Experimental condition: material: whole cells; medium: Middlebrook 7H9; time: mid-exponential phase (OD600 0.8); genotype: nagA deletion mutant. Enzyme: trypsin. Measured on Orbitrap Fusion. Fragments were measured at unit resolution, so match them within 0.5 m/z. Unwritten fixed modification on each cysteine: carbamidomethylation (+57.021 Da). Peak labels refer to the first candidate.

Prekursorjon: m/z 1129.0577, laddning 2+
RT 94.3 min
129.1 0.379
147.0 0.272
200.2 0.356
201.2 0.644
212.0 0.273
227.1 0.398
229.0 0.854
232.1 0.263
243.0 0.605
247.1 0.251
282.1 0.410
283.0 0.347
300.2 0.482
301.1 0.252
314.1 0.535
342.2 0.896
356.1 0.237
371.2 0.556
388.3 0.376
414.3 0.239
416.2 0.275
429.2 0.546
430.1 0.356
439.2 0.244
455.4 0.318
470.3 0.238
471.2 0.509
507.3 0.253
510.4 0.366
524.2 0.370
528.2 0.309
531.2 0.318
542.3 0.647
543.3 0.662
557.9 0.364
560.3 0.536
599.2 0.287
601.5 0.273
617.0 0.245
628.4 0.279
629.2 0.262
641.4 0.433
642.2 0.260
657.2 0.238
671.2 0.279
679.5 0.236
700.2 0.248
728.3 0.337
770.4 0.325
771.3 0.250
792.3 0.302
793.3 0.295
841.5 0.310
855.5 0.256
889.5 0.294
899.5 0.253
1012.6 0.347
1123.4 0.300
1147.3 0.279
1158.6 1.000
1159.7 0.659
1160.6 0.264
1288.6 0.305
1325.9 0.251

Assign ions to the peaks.
147.0 [y1]; 388.3 [y3]; 560.3 [y5]; 889.5 [y8]; 531.2 [y10^2+]; 1158.6 [y11]; 229.0 [b2]; 342.2 [b3]; 471.2 [b4]; 542.3 [b5]; 641.4 [b6]; 770.4 [b7]; 841.5 [b8]; 129.1 [y1-18]; 212.0 [b2-17]; 524.2 [b5-18]; 201.2 [a2]; 314.1 [a3]; 1159.7 [y11 isotope]

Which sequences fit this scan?
1. DLIEAVEAEEPATEAETAQIK	99%

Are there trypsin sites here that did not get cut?
No missed cleavages.